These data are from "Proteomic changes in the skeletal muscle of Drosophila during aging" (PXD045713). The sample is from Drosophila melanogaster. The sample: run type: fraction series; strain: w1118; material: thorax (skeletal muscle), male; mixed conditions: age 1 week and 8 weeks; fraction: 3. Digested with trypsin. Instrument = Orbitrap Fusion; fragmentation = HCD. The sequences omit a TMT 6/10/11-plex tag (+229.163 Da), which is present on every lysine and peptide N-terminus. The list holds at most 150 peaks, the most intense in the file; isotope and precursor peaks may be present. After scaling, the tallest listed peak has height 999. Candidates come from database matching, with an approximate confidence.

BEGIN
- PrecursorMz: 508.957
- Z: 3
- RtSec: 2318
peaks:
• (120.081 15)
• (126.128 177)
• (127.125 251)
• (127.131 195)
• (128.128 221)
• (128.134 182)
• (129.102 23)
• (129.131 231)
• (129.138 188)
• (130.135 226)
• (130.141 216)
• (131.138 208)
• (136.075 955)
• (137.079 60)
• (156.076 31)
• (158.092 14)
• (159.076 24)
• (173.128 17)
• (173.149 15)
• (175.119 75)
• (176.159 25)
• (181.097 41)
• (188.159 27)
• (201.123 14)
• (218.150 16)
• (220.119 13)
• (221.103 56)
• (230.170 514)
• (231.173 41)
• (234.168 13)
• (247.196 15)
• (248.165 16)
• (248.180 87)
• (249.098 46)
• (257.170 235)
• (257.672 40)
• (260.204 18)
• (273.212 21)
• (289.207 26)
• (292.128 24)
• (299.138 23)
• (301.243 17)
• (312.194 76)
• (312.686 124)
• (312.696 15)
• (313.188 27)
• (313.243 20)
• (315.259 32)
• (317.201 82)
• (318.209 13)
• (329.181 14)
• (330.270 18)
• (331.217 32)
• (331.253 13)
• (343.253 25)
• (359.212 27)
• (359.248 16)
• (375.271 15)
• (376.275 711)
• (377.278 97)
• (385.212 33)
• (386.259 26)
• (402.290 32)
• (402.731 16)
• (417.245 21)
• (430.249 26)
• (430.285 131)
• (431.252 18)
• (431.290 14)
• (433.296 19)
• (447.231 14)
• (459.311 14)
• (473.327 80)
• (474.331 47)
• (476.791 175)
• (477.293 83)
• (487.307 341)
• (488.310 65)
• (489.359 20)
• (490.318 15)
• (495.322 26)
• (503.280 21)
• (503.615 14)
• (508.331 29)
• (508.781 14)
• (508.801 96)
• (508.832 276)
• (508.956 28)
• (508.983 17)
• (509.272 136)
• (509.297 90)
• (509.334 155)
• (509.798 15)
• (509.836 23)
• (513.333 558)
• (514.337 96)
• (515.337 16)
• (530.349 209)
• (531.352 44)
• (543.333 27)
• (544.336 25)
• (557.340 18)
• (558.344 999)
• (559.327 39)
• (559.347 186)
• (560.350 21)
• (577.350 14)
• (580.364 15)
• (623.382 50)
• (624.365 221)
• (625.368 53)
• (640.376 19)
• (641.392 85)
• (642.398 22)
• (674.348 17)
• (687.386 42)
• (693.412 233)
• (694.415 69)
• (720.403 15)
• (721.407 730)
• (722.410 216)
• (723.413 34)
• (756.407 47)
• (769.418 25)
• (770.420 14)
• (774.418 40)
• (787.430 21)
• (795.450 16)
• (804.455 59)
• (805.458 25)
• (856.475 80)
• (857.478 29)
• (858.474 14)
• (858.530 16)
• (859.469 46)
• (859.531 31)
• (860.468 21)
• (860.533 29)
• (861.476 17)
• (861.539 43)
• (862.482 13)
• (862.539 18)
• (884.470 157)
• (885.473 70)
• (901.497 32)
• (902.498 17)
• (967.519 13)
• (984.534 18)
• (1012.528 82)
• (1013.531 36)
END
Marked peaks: [(376.275, "y1"), (513.333, "y2"), (257.170, "y2 2+"), (641.392, "y3"), (804.455, "y4"), (402.731, "y4 2+"), (967.519, "y5"), (317.201, "b1"), (430.285, "b2"), (487.307, "b3"), (558.344, "b4"), (721.407, "b5"), (884.470, "b6"), (1012.528, "b7"), (359.248, "y1-NH3"), (495.322, "y2-H2O"), (623.382, "y3-H2O"), (624.365, "y3-NH3"), (312.686, "y3-NH3 2+"), (787.430, "y4-NH3"), (289.207, "a1"), (402.290, "a2"), (459.311, "a3"), (530.349, "a4"), (693.412, "a5"), (856.475, "a6"), (984.534, "a7"), (503.280, "precursor-NH3 3+"), (508.956, "precursor 3+"), (292.128, "internal-YQ"), (136.075, "immonium Y"), (230.170, "tag ion"), (126.128, "tag reporter"), (127.125, "tag reporter"), (127.131, "tag reporter"), (128.128, "tag reporter"), (128.134, "tag reporter"), (129.131, "tag reporter"), (129.138, "tag reporter"), (130.135, "tag reporter"), (130.141, "tag reporter"), (131.138, "tag reporter"), (137.079, "immonium Y iso1"), (231.173, "tag ion iso1"), (257.672, "y2 2+ iso1"), (313.188, "y3-NH3 2+ iso1"), (377.278, "y1 iso1"), (431.290, "b2 iso1"), (488.310, "b3 iso1"), (503.615, "precursor-NH3 3+ iso1"), (514.337, "y2 iso1"), (515.337, "y2 iso2"), (531.352, "a4 iso1"), (559.347, "b4 iso1"), (560.350, "b4 iso2"), (625.368, "y3-NH3 iso1"), (642.398, "y3 iso1"), (694.415, "a5 iso1"), (722.410, "b5 iso1"), (723.413, "b5 iso2"), (805.458, "y4 iso1"), (857.478, "a6 iso1"), (885.473, "b6 iso1"), (1013.531, "b7 iso1")]
Peptide call: SLGAYYQHK
Confidence in the match: firm, 99%
Not ruled out: none
PTMs: only the fixed ones; Chemical formula: C65[13C]8H111N15[15N]2O18; Theoretical neutral mass: 1523.8502 Da; Matched intensity: 77%; Backbone bonds with an ion: 8 of 8; Source protein: Sensory neuron membrane protein 1 (Snmp1, Q9VDD3); Position in protein: 296-304; Protein's organism: Drosophila melanogaster